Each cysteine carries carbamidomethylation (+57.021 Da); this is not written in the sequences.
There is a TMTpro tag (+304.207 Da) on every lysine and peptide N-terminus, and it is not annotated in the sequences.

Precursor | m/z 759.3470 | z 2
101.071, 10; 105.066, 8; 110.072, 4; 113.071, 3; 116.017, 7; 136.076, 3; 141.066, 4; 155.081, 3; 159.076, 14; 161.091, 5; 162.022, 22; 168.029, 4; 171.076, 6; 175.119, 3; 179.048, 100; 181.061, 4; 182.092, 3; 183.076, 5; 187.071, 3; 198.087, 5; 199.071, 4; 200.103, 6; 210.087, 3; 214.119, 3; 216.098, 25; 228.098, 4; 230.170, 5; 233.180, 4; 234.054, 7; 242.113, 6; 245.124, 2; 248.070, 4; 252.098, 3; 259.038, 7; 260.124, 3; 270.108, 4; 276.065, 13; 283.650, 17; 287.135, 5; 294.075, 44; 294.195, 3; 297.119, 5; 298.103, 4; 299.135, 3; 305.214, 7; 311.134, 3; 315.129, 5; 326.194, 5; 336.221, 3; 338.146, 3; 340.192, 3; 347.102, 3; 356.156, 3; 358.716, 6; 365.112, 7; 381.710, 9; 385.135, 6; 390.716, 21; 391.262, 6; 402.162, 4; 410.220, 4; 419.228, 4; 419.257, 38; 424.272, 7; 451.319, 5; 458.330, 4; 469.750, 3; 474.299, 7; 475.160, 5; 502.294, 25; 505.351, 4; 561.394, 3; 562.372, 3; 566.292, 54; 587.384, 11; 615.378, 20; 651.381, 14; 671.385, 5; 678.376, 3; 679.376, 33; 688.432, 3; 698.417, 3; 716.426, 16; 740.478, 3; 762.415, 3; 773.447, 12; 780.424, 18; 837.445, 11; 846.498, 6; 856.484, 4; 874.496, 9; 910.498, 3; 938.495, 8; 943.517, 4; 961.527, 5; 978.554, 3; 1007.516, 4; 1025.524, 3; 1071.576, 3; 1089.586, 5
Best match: NM(ox)ITGTSQADC
Confidence: near certain
Competing matches: none
Mods: oxidation on M2
Molecular formula: C53[13C]7H101N15[15N]2O24S2
Error: -1.8 ppm
Share of listed intensity explained: 64%
Backbone bonds with an ion: 10 of 10
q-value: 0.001
Precursor neutral mass: 1516.679 Da
Specificity: one end was not made by the enzyme
Residues whose order the peaks leave open: none
Fragment assignments:
mz,ion
179.048,y1
566.292,b2
294.075,y2
419.257,b1
679.376,b3
216.098,int SQ
502.294,b2-CH4SO
615.378,b3-CH4SO
780.424,b4
716.426,b4-CH4SO
651.381,a3
159.076,int TG
276.065,y2-H2O
773.447,b5-CH4SO
837.445,b5
101.071,immonium Q
874.496,b6-CH4SO
938.495,b6
365.112,y3
305.214,tag ion
391.262,a1
200.103,int QA
242.113,int TGT-H2O
315.129,int QAD
287.135,int SQA
961.527,b7-CH4SO
475.160,y4-H2O
1089.586,b8-CH4SO
198.087,int SQ-H2O
1007.516,b7-H2O
141.066,int TG-H2O
402.162,int SQAD
1025.524,b7
910.498,a6
762.415,b4-H2O
187.071,int AD
260.124,int TGT
347.102,y3-H2O

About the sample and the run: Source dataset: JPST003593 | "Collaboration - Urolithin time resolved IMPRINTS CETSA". The analysed material came from Homo sapiens. Experimental condition: strain: HEK293; material: cells; fraction: 2. Enzyme: trypsin. Instrument = Q Exactive; fragmentation = HCD.